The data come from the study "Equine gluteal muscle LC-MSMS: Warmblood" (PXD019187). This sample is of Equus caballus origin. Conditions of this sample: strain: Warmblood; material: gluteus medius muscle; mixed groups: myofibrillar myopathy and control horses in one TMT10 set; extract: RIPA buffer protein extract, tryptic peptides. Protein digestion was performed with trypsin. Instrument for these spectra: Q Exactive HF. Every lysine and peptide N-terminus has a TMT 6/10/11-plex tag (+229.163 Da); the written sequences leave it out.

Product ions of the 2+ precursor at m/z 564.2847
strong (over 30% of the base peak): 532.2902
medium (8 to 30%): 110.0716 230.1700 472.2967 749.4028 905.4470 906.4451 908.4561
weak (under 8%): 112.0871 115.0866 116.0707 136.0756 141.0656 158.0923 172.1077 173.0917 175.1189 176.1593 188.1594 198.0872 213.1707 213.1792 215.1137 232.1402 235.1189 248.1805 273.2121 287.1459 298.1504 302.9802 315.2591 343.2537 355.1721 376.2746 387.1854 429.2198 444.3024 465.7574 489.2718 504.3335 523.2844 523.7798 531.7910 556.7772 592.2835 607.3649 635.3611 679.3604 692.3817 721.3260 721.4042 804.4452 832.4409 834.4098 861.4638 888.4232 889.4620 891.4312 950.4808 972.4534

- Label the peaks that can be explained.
  175.1189 -> y1, 232.1402 -> y2, 343.2537 -> b1, 472.2967 -> b2, 635.3611 -> b3, 692.3817 -> b4, 749.4028 -> b5, 158.0923 -> y1-NH3, 215.1137 -> y2-NH3, 429.2198 -> y5-CH4SO, 592.2835 -> y6-CH4SO, 721.3260 -> y7-CH4SO, 832.4409 -> b6-CH4SO, 889.4620 -> b7-CH4SO, 315.2591 -> a1, 444.3024 -> a2, 607.3649 -> a3, 721.4042 -> a5, 532.2902 -> precursor-CH4SO^2, 112.0871 -> imm(R-NH3), 136.0756 -> imm(Y), 230.1700 -> tag ion

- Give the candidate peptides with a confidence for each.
  LEYGGM[Oxidation]GR
Conf.: 99%
Alternatives: none

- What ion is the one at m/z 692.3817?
  At m/z 692.3817 the ion is b4, which denotes the first 4 residues (LEYG), charge 1+.

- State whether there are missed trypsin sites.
  No missed sites.

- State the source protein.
  Carboxymethylenebutenolidase homolog (CMBL, F6UL42), residues 16 to 23.

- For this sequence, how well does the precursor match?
  From the calculated m/z, 564.2895, an error of -8.5 ppm follows.